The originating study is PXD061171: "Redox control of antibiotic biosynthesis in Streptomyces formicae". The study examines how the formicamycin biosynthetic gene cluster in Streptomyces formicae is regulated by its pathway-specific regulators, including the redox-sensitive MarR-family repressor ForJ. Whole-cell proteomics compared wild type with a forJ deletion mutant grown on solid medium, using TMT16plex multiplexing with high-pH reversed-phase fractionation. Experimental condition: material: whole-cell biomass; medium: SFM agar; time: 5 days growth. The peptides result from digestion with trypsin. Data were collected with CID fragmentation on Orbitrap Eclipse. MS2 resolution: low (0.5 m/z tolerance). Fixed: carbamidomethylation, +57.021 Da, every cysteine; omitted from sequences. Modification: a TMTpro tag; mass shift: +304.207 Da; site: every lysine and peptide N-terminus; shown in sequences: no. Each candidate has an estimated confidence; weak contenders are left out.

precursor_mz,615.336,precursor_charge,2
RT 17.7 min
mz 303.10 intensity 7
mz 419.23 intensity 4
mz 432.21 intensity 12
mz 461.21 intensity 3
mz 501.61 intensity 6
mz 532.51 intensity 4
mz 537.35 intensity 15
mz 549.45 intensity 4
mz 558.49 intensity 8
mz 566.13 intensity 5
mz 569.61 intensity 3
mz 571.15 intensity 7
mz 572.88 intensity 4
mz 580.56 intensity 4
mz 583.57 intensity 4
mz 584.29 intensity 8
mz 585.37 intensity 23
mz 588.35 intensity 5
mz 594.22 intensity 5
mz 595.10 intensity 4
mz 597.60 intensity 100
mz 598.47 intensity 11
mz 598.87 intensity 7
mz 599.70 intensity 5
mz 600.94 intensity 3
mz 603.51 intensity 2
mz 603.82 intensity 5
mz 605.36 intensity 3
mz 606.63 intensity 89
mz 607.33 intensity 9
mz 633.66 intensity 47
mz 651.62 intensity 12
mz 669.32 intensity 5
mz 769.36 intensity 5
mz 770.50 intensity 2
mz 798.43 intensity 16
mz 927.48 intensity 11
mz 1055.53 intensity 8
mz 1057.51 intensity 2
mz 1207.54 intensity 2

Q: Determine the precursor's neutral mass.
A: Result 1228.657 Da; calc: (m/z − 1.00728) × 2.

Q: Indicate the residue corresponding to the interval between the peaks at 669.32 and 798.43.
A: Spacing 129.11 -> glutamate (E), residue mass 129.04.

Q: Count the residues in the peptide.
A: Number of residues: 8.

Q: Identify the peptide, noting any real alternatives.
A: RAHEEGAR
Posterior probability: 98%
Runners-up: none

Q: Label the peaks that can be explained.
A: y3+ 303.10 | y4+ 432.21 | y7+ 769.36 | b1+ 461.21 | b3+ 669.32 | b4+ 798.43 | b5+ 927.48 | b7+ 1055.53 | precursor-H2O++ 606.63

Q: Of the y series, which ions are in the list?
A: y3, y4 and y7.

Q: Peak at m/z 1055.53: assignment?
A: The ion observed at m/z 1055.53 is b7+. It represents the first 7 residues (RAHEEGA), charge 1+.